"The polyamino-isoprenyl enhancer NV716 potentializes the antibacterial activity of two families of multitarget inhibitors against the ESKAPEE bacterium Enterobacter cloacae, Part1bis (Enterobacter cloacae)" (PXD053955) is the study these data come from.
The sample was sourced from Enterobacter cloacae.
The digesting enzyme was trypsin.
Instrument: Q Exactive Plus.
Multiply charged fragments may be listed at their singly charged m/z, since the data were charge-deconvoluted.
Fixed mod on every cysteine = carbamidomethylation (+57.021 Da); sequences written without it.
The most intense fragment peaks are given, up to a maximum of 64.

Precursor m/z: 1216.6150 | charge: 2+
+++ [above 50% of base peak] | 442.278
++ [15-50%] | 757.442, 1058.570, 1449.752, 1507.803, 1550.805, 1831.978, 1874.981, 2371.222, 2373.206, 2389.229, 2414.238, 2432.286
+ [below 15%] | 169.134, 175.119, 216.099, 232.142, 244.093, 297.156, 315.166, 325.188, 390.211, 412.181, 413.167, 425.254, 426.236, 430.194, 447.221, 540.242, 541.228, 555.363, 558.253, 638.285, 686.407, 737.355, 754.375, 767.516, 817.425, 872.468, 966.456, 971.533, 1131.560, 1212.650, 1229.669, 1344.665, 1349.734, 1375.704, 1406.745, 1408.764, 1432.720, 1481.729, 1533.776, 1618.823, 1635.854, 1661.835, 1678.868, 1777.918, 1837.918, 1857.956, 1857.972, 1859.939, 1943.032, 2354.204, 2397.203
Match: QSVDQPVQTGYK(carb)SVDAMIPIGR
Confidence: probable, 90%
Molecular formula: C104H170N30O35S | Error: -0.5 ppm | Intensity explained: 60% | Backbone bonds with an ion: 18 of 21 | Neutral mass: 2431.215 Da
Fragment matches: 442.278 [y4], 1874.981 [y17], 757.442 [y7], 1058.570 [y10], 1449.752 [y13], 1550.805 [y14], 1857.956 [y17-17], 872.468 [y8], 555.363 [y5], 1678.868 [y15], 1432.720 [y13-17], 325.188 [internal-QPV], 541.228 [b5-17], 413.167 [b4-17], 430.194 [b4], 1533.776 [y14-17], 540.242 [b5-18], 1661.835 [y15-17], 558.253 [b5], 232.142 [y2], 686.407 [y6], 971.533 [y9], 244.093 [internal-DQ], 412.181 [b4-18], 175.119 [y1], 754.375 [b7], 737.355 [b7-17], 1229.669 [y11], 297.156 [b3-18], 966.456 [b9-17], 426.236 [internal-PVQT], 315.166 [b3], 638.285 [b6-17], 1212.650 [y11-17], 216.099 [b2], 1777.918 [y16], 425.254 [y4-17], 1375.704 [y12-17]